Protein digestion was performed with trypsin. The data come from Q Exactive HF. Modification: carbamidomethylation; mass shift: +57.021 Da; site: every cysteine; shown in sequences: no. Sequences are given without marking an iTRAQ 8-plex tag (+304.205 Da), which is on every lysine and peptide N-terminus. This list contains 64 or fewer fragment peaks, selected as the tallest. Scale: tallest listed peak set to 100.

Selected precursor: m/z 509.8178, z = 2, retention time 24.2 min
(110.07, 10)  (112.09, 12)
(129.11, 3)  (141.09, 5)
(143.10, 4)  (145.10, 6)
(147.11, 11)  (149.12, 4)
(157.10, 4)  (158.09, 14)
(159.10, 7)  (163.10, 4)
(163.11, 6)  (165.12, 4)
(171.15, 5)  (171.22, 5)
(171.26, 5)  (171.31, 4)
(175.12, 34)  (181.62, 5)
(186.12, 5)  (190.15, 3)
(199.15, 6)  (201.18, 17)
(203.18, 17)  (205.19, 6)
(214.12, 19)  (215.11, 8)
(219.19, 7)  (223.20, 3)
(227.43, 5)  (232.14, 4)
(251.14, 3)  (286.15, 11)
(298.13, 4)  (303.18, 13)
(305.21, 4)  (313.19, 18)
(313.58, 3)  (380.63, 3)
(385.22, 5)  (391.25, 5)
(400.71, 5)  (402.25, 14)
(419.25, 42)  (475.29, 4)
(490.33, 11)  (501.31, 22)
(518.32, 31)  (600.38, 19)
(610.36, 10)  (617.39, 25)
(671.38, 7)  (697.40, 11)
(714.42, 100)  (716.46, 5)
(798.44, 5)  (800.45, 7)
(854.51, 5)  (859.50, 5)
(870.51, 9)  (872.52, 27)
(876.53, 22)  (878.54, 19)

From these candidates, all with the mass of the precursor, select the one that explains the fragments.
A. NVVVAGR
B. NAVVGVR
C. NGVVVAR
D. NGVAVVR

A fits best.

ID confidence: 98%
Assigned peaks: 112.09 imm(R-NH3), 129.11 imm(R), 158.09 y1-NH3, 175.12 y1, 215.11 y2-NH3, 232.14 y2, 286.15 y3-NH3, 303.18 y3, 385.22 y4-NH3, 391.25 a1, 402.25 y4, 419.25 b1, 490.33 a2, 501.31 y5, 518.32 b2, 600.38 y6, 617.39 b3, 716.46 b4